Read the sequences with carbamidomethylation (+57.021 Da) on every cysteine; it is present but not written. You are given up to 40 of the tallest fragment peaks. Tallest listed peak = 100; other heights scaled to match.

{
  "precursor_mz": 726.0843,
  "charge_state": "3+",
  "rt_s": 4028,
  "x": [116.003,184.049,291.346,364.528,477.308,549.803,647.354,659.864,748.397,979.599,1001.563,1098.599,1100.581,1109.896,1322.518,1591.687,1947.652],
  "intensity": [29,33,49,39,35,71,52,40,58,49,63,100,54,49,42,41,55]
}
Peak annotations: 549.803 (y10^2); 647.354 (y5); 748.397 (y6); 1098.599 (y10)
Matches:
#1 VPEGLLKDLLPGPVTLVMER: 60%
Precursor neutral mass: 2175.231 Da

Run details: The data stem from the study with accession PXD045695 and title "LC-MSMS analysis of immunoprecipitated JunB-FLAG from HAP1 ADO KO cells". Organism: Homo sapiens. The protease here was trypsin. Which instrument and fragmentation? Orbitrap Eclipse and HCD.